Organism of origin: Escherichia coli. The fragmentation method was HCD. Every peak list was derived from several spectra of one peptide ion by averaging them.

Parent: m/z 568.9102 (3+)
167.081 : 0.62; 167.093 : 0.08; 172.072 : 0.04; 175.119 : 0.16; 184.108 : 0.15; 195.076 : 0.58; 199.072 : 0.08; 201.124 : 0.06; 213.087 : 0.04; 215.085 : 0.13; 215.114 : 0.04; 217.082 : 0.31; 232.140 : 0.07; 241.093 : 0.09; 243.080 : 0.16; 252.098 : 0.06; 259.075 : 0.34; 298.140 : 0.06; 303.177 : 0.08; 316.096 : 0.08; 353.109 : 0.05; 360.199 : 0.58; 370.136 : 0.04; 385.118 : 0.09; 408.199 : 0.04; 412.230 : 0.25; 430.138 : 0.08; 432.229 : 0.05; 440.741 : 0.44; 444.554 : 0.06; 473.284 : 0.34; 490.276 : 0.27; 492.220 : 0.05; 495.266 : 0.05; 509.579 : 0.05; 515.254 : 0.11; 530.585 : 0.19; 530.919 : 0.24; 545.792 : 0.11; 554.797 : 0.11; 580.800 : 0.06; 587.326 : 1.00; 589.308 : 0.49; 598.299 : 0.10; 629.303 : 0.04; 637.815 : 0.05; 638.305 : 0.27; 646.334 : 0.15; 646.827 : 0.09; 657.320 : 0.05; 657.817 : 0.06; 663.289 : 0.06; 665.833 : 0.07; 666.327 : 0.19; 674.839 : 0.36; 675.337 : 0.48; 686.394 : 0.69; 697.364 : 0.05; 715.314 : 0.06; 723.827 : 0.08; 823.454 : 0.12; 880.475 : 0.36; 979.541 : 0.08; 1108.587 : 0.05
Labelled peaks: 175.119 y1, 232.140 y2, 303.177 y3, 360.199 y4, 473.284 y5, 587.326 y6, 686.394 y7, 823.454 y8, 412.230 y8++, 880.475 y9, 440.741 y9++, 979.541 y10, 490.276 y10++, 1108.587 y11, 554.797 y11++, 723.827 y14++, 259.075 b2, 316.096 b3, 430.138 b4, 215.114 y2-NH3, 432.229 y9-NH3++, 545.792 y11-H2O++, 589.308 y12-H3PO4++, 646.334 y13-H3PO4++, 674.839 y14-H3PO4++, 715.314 y14-NH3++, 195.076 b2-CH4SO, 252.098 b3-CH4SO, 172.072 internal-GN, 408.199 internal-GHVN, 646.827 y13-H3PO4++ 13C, 675.337 y14-H3PO4++ 13C
Best hit: Q[Gln->pyro-Glu]M[Oxidation]GNS[Phospho]EVGHVNLGAGR (prob. 0.99)
Modified residues: cyclisation to pyroglutamate on Q1, oxidation on M2 and phosphorylation on S5
Chemical formula: C65H106N23O27PS
Theoretical neutral mass: 1703.7087 Da
Bond coverage: 14 of 15
Source protein: 2,3-bisphosphoglycerate-independent phosphoglycerate mutase (gpmI, P37689)
Taxon: Escherichia coli
Residues the ladder does not order: Q1-M2